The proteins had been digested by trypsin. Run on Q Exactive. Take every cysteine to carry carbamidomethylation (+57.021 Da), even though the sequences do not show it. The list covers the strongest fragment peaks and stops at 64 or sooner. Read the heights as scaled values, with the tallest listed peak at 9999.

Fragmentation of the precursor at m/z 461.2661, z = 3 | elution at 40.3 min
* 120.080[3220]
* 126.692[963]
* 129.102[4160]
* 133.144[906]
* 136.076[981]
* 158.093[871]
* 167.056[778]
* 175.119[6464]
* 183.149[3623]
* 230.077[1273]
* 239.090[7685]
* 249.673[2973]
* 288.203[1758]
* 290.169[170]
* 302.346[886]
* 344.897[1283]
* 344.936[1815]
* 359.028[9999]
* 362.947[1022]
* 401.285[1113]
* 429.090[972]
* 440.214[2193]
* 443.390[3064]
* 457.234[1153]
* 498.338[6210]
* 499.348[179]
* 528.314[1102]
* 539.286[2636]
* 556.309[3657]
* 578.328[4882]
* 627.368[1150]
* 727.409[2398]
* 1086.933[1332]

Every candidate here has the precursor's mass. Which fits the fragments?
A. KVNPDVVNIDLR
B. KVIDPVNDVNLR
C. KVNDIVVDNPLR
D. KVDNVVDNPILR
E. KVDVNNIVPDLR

Candidate D, KVDNVVDNPILR. Tally of matched b and y ions: 2 for A, 2 for B, 3 for C, 8 for D and 3 for E.

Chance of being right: 0.99
Annotated peaks: 175.12 -> y1, 498.34 -> y4, 556.31 -> b5, 249.67 -> y4++, 539.29 -> b5-NH3, 727.41 -> y6, 440.21 -> b4-NH3, 288.20 -> y2, 457.23 -> b4, 401.29 -> y3, 528.31 -> a5, 158.09 -> y1-NH3